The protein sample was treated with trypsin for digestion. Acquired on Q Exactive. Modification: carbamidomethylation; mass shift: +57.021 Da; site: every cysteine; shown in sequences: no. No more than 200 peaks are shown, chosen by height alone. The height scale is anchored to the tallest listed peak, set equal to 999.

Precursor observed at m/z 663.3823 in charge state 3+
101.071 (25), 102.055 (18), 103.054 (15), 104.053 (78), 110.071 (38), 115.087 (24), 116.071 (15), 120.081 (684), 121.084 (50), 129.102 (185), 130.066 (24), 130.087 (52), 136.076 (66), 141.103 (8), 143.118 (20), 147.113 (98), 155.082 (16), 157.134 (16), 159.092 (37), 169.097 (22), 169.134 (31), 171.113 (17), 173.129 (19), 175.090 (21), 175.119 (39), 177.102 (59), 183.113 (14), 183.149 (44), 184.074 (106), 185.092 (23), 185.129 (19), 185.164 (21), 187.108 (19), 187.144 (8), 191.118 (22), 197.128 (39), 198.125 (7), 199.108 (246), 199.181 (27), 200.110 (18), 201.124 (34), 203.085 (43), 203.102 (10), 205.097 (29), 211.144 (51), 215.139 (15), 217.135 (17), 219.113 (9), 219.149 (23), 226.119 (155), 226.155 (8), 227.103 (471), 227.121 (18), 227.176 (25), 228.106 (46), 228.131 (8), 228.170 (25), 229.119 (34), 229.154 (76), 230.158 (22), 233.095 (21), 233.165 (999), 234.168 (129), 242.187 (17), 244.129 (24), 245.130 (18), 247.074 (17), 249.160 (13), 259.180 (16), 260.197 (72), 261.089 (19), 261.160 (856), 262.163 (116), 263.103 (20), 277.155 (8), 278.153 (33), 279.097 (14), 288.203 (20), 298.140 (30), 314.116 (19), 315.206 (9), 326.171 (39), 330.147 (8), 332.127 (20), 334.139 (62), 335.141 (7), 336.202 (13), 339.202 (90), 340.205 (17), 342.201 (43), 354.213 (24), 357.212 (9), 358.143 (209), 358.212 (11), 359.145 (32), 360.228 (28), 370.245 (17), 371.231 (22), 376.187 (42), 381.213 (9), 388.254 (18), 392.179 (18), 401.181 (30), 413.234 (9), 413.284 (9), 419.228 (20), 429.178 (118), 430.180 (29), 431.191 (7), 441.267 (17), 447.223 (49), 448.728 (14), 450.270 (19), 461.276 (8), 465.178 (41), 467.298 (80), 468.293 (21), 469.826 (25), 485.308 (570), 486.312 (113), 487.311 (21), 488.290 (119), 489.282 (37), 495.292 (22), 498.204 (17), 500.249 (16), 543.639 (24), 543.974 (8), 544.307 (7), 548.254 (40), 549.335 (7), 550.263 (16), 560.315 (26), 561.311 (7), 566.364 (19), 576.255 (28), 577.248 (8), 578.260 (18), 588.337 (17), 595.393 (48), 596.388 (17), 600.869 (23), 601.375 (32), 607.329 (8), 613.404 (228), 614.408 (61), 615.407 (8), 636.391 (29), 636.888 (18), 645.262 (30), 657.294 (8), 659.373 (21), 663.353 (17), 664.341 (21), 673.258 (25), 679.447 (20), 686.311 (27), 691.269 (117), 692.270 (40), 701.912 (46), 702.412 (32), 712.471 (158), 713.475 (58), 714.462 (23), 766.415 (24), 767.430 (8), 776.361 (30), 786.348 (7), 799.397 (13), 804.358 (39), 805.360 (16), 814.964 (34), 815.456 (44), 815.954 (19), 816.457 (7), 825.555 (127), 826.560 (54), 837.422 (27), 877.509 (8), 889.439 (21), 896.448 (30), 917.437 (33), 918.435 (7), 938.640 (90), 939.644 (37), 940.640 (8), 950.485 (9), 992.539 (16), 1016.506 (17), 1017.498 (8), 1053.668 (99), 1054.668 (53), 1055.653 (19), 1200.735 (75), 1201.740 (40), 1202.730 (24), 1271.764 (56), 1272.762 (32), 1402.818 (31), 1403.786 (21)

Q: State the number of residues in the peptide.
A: Residues: 17.

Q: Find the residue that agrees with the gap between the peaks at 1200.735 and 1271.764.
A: The distance between the peaks is 71.029, which fits the residue mass of alanine (A), 71.037.

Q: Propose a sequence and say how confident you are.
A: LFVPEMAFDLLVKPQIK
Confidence in the match: 0.99

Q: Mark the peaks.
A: 101.071: imm Q, 102.055: imm E, 104.053: imm M, 120.081: imm F, 121.084: imm F+i, 129.102: y1-18, 130.087: y1-17, 147.113: y1, 169.134: internal-VP-28, 175.090: internal-MA-28, 191.118: internal-AF-28, 197.128: internal-VP, 198.125: internal-PQ-28, 199.108: internal-PE-28, 199.181: internal-LL-28, 200.110: internal-PE-28+i, 201.124: internal-DL-28, 203.085: internal-MA, 219.113: internal-AF, 226.119: internal-PQ, 226.155: internal-KP, 227.103: internal-PE, 227.121: internal-PQ+i, 227.176: internal-LL, 228.106: internal-PE+i, 228.170: internal-VK, 229.119: internal-DL, 233.095: internal-EM-28, 233.165: a2, 234.168: a2+i, 242.187: y2-18, 260.197: y2, 261.089: internal-EM, 261.160: b2, 262.163: b2+i, 263.103: internal-FD, 314.116: internal-EMA-18, 326.171: internal-VPE, 332.127: internal-EMA, 334.139: internal-AFD, 335.141: internal-AFD+i, 339.202: internal-PQI, 340.205: internal-PQI+i, 342.201: internal-DLL, 354.213: internal-KPQ, 358.143: internal-PEM, 359.145: internal-PEM+i, 360.228: b3, 370.245: y3-18, 371.231: y3-17, 376.187: internal-FDL, 388.254: y3, 413.284: y7^2, 429.178: internal-PEMA, 430.180: internal-PEMA+i, 447.223: internal-AFDL, 465.178: internal-MAFD, 467.298: y4-18, 469.826: y8^2, 485.308: y4, 486.312: y4+i, 487.311: y4+2i, 543.639: y14^3, 543.974: y14^3+i, 544.307: y14^3+2i, 600.869: y10^2, 601.375: y10^2+i, 613.404: y5, 614.408: y5+i, 615.407: y5+2i, 636.391: y11^2, 636.888: y11^2+i, 701.912: y12^2, 702.412: y12^2+i, 712.471: y6, 713.475: y6+i, 814.964: y14^2, 825.555: y7, 826.560: y7+i, 938.640: y8, 939.644: y8+i, 940.640: y8+2i, 1053.668: y9, 1054.668: y9+i, 1200.735: y10, 1201.740: y10+i, 1271.764: y11, 1272.762: y11+i, 1402.818: y12